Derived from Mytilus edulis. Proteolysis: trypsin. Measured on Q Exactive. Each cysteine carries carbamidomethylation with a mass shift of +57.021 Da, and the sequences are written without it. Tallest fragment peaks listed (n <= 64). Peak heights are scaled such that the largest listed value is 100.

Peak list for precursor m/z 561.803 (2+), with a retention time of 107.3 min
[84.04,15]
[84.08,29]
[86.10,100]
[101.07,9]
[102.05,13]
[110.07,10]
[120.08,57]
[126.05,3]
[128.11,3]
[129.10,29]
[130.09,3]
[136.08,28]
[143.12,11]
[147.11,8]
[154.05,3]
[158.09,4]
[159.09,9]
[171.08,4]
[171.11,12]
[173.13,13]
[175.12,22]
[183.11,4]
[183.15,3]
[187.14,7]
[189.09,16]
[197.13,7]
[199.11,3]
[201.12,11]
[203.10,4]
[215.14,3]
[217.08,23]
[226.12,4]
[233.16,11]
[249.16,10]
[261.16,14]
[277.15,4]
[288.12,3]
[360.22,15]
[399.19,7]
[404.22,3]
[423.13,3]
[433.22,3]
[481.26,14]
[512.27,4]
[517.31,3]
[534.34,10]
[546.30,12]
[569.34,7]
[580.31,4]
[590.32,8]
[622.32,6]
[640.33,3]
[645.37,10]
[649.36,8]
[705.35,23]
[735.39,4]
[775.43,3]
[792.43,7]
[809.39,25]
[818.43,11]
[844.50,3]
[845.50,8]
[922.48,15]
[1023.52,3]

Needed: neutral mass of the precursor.
1121.591 Da = 2 × (m/z − 1.00728).

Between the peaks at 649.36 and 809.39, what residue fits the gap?
The match is cysteine (C) with carbamidomethylation: gap 160.03, residue mass 160.03.

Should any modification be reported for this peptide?
No, none.

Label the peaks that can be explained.
175.12 y1 +R; 534.34 y4 +FVI; 649.36 y5 +D; 809.39 y6 +C; 922.48 y7 +L; 1023.52 y8 +T; 512.27 y8^2; 201.12 b2 +VT; 158.09 y1-NH3; 517.31 y4-NH3; 183.11 b2-H2O; 173.13 a2; 360.22 internal FVI; 423.13 internal CDF; 86.10 immonium L/I; 120.08 immonium F

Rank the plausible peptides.
1. VTLCDFVIR: 99%

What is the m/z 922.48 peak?
The peak at m/z 922.48 is y7: the last 7 residues (LCDFVIR), charge 1+.

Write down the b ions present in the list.
b2.